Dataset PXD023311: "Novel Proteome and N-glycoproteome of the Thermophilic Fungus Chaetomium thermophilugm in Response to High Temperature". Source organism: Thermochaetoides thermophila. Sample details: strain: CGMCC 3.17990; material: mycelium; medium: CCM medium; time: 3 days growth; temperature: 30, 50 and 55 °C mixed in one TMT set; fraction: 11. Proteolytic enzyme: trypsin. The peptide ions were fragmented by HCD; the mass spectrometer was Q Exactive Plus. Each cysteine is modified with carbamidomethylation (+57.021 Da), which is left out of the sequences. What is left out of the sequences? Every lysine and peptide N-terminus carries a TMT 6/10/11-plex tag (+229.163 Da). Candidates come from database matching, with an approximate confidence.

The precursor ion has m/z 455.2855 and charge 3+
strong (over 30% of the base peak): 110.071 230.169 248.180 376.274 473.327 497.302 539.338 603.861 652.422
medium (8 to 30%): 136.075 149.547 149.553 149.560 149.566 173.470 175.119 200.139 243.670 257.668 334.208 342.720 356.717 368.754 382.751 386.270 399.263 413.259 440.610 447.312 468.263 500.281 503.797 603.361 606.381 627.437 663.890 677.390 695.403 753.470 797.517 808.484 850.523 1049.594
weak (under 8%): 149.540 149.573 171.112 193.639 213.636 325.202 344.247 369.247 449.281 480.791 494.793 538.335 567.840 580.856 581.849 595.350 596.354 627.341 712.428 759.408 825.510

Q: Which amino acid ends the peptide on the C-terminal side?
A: K = lysine.

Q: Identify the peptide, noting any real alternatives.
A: RQPTIYK (prob. 0.99)

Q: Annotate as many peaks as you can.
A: 136.075 (imm(Y)), 193.639 (b1(2+)), 230.169 (whole tag), 257.668 (b2(2+)), 356.717 (b4(2+)), 376.274 (y1), 386.270 (b1), 413.259 (b5(2+)), 449.281 (precursor-H2O(3+)), 480.791 (y6-H2O(2+)), 494.793 (b6(2+)), 497.302 (b2-NH3), 539.338 (y2), 652.422 (y3), 695.403 (b4-NH3), 712.428 (b4), 753.470 (y4), 797.517 (a5), 808.484 (b5-NH3), 825.510 (b5), 850.523 (y5)

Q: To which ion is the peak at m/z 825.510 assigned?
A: Assignment for m/z 825.510: b5, i.e. the first 5 residues (RQPTI), charge 1+.